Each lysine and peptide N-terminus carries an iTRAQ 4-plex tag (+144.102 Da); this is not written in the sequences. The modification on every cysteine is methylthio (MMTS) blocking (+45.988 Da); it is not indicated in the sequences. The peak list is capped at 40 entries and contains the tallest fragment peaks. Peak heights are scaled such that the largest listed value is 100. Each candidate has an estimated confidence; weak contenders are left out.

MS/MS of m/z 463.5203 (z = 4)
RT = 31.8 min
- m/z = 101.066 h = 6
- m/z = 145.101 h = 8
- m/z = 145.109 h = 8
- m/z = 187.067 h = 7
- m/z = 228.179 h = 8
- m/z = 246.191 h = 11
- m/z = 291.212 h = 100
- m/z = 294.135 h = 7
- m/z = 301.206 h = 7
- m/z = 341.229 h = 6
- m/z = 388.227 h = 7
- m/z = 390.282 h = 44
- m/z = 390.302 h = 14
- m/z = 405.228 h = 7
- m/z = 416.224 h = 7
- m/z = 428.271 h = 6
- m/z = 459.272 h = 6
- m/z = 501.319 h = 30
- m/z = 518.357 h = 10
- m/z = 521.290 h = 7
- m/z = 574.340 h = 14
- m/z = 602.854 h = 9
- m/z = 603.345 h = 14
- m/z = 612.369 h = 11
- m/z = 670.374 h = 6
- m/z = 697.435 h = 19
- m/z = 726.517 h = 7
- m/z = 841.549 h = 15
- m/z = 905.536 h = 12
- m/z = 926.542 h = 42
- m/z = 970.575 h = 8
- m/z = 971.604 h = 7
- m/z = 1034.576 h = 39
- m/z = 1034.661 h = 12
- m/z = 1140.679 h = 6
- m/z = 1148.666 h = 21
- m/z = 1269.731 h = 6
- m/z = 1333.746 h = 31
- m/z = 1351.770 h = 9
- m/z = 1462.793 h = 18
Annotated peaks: 291.212 -> y1 | 390.282 -> y2 | 405.228 -> b2 | 905.536 -> b5 | 1034.576 -> b6 | 574.340 -> b7^2+ | 602.854 -> b8^2+ | 1333.746 -> b9 | 501.319 -> y3-NH3 | 341.229 -> b2-CH4SO | 970.575 -> b6-CH4SO | 1140.679 -> b8-CH4SO | 1269.731 -> b9-CH4SO | 459.272 -> prec-NH3^4+ | 145.109 -> whole tag
What it could be: {"M(ox)IIKDEIGEQVK": "high, 99%"}
Modified residues: oxidation on M1
Molecular formula: C73[13C]9H143N18[15N]3O24S
Calculated mass: 1850.0549 Da
Error: -1.5 ppm
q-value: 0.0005
Precursor neutral mass: 1850.052 Da

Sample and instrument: The sample comes from Arabidopsis thaliana. Sample conditions: material: root; fraction: SCX fraction 48. The proteins underwent trypsin digestion. The mass spectrometer was TripleTOF 5600.